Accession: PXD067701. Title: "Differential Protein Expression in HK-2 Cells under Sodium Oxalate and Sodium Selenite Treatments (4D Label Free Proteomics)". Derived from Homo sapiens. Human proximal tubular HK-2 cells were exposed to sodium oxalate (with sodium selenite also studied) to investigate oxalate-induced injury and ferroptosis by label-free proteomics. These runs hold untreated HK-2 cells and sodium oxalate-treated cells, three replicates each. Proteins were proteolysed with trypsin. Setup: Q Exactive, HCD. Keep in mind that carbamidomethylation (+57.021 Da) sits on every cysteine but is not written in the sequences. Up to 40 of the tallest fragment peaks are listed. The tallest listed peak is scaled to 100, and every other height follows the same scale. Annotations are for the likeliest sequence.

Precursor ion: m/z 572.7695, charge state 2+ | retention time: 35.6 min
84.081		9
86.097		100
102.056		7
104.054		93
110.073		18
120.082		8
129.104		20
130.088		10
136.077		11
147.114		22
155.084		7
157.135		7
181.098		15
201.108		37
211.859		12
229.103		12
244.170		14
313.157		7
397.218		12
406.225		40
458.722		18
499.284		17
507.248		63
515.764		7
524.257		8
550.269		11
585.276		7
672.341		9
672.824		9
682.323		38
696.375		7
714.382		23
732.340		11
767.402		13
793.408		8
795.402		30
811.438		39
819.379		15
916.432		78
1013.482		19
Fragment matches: y1 +K at 147.114 | y5 at 585.276 | y6 +F at 732.340 | y7 +S at 819.379 | y8 +P at 916.432 | y8^2 at 458.722 | y9 +P at 1013.482 | y9^2 at 507.248 | b2 +MP at 229.103 | y1-H2O at 129.104 | y1-NH3 at 130.088 | a2 at 201.108 | K-NH3 immonium at 84.081 | M immonium at 104.054 | F immonium at 120.082 | Y immonium at 136.077
First choice: MPPSFGYSMK (confidence 99%)
Modified residues: none
Formula: C52H77N11O14S2
Monoisotopic mass: 1143.5093 Da
Precursor error: +13.2 ppm
Intensity explained: 49%
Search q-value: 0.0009
Organism: Homo sapiens
Measured neutral mass: 1143.524 Da
Cleavage: one end was not made by the enzyme
Order not shown by the fragments: G6-M9